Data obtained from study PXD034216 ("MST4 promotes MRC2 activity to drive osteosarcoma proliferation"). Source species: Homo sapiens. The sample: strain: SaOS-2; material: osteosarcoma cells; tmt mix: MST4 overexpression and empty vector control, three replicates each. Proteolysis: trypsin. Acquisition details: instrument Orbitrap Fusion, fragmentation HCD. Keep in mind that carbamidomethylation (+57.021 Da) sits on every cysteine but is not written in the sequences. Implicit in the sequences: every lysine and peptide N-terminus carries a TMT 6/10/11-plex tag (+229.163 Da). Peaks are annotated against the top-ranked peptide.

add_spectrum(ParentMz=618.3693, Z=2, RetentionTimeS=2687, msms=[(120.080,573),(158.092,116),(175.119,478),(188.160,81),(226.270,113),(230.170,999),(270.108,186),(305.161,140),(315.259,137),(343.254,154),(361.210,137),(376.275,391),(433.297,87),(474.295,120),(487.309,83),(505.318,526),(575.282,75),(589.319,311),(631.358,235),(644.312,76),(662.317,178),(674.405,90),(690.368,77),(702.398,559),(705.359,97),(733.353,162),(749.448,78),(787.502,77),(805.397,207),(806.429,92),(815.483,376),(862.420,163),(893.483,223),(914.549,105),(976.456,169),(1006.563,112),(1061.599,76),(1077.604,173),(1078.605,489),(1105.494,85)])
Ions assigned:
| m/z | ion |
|---|---|
| 120.080 | imm. F |
| 158.092 | y1-NH3 |
| 175.119 | y1 |
| 230.170 | intact tag |
| 305.161 | y2-NH3 |
| 315.259 | a1 |
| 343.254 | b1 |
| 631.358 | b4 |
| 674.405 | a5 |
| 702.398 | b5 |
| 815.483 | b6 |
| 893.483 | y8 |
| 914.549 | b7 |
Assignment: LSSNALVFR (prob. 0.99)
PTMs: only the fixed ones
Elemental formula: C53[13C]4H95N14[15N]O15
Monoisotopic mass: 1234.7237 Da
Intensity explained: 49%
Bond coverage: 6 of 8
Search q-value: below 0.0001
From protein: Ufm1-specific protease 2 (UFSP2, Q9NUQ7)
Protein positions: 46-54
Organism: Homo sapiens
Measured neutral mass: 1234.724 Da